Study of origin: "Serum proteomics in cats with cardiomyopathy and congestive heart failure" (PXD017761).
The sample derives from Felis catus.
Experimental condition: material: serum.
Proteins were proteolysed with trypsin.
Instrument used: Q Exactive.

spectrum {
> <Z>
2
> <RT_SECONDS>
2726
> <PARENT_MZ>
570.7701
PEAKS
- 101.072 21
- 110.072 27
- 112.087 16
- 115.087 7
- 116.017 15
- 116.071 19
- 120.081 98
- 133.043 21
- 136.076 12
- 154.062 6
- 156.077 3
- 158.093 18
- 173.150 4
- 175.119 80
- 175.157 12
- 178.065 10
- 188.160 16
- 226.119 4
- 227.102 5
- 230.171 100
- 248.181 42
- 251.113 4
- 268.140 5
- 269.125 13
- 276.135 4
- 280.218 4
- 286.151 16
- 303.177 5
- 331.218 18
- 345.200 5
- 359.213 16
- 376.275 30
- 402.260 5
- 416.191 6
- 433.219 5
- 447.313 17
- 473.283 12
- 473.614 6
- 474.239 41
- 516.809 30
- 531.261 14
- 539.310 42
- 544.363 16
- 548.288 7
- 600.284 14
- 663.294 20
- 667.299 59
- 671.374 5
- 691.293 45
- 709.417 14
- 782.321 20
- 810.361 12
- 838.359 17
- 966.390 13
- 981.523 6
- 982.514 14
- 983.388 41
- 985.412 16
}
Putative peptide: (tmt)-EN(deam)GC(cam)FQR
How sure: very strong
Formula: C44[13C]4H74N13[15N]O16S
Calculated mass: 1139.5232 Da
Precursor error: +2.1 ppm
Backbone bonds with an ion: 6 of 6
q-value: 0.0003
Source protein: Pregnancy zone protein-like (PZP, A0ABI7YCX2)
Location: 1083-1089
Species: Felis catus
Residues whose order the peaks leave open: none
Marked peaks: y(1) at 175.12; y(2) at 303.18; y(5) at 667.30; y(6) at 782.32; b(1) at 359.21; b(2) at 474.24; b(3) at 531.26; b(4) at 691.29; b(5) at 838.36; y(1)-17 at 158.09; y(2)-17 at 286.15; y(3)-17 at 433.22; a(1) at 331.22; a(4) at 663.29; a(5) at 810.36; immonium Q at 101.07; immonium R-17 at 112.09; immonium F at 120.08; immonium C(cam) at 133.04; whole tag at 230.17